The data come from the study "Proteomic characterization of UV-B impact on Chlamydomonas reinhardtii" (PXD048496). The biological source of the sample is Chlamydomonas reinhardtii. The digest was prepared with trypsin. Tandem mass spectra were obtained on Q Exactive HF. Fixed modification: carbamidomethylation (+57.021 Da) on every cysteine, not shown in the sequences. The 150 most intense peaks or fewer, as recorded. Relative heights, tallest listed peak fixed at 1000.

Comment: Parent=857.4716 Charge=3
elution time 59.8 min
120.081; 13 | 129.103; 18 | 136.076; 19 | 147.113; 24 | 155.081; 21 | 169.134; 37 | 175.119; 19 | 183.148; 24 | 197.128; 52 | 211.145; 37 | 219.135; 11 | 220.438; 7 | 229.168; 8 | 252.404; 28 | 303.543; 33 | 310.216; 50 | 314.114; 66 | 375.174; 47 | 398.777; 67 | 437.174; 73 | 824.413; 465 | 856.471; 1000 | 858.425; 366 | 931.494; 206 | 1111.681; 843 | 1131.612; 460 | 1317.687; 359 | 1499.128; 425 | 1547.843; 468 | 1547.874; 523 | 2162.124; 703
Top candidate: IPVVSNVDAQPHSDPAVIKDILSR
Conf.: 0.90
Calculated mass: 2569.3864 Da
Backbone bonds with an ion: 6 of 23
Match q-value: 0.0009
Species: Chlamydomonas reinhardtii
Order not fixed by the main ion series: I1-P2, S5-V7, D8-D14, P15-S23
Fragment annotation: 169.134 (internal PV-CO), 175.119 (y1), 183.148 (a2), 197.128 (internal PV), 211.145 (b2), 310.216 (b3), 931.494 (y17^2), 1111.681 (y10), 2162.124 (y20)